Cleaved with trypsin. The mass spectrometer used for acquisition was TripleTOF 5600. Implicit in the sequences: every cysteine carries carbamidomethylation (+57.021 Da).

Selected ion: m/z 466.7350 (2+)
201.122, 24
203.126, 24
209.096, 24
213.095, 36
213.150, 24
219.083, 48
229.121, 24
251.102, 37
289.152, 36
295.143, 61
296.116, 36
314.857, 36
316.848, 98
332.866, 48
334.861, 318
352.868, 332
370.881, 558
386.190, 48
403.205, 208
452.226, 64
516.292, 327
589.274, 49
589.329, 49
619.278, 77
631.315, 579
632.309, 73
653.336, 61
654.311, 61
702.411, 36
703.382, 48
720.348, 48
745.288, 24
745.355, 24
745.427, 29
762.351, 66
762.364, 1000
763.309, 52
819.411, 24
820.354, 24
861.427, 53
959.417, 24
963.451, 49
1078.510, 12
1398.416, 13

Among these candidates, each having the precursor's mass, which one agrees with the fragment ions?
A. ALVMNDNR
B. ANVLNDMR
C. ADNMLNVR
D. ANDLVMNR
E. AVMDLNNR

The answer is AVMDLNNR, option E.

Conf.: very strong, 99%
Fragment assignments: y3 = 403.21, y4 = 516.29, y5 = 631.32, y6 = 762.35, y7 = 861.43